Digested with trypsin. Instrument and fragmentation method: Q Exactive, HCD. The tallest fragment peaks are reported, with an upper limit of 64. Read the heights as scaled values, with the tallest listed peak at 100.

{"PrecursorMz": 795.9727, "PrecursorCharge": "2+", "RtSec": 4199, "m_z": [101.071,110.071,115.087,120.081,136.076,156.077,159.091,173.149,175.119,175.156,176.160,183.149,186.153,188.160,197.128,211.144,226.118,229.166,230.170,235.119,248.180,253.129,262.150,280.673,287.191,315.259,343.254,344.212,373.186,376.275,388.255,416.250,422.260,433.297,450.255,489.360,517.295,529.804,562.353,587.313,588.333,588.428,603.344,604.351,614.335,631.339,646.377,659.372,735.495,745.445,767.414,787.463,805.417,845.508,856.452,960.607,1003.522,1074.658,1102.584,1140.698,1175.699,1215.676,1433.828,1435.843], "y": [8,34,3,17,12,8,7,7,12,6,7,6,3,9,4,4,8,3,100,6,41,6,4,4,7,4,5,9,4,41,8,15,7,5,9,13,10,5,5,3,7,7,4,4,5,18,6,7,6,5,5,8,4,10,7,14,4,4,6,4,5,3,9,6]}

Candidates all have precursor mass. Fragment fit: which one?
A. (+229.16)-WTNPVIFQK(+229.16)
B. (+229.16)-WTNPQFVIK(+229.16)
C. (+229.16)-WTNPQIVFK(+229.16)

Option B. b and y ions matched in the spectrum: 8 for A, 14 for B and 10 for C.

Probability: 99%
Matched peaks: 230.17 cleaved tag | 376.28 y1 | 631.34 b3 | 120.08 imm(F) | 416.25 b1 | 960.61 y6 | 489.36 y2 | 517.30 b2 | 101.07 imm(Q) | 787.46 prec-NH3^2 | 388.26 a1 | 856.45 b5 | 159.09 imm(W) | 588.43 y3 | 735.50 y4 | 1102.58 b7 | 1175.70 y8 | 1003.52 b6 | 603.34 a3 | 373.19 internal PQF | 1074.66 y7 | 1215.68 b8